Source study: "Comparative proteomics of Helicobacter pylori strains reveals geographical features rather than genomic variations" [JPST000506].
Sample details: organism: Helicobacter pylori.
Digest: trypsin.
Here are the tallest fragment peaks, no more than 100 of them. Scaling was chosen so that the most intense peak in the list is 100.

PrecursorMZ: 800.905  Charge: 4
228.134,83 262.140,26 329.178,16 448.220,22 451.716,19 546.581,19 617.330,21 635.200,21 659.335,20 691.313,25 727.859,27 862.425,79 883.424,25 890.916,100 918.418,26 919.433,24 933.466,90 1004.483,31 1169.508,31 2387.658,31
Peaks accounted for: {"y2 +DK": 262.140, "y3 +W": 448.220, "y7": 918.418, "y9 +HN": 1169.508, "y16^2": 890.916, "y18^2 +NL": 1004.483, "b2 +[Carbamidomethyl]-VA": 228.134, "b3 +T": 329.178, "b8": 862.425, "b9 +A": 933.466, "y7 iso1": 919.433}
Peptide call: [Carbamidomethyl]-VATLTDFGAFLNLGGVDGLLHNHDAFWDK (40%)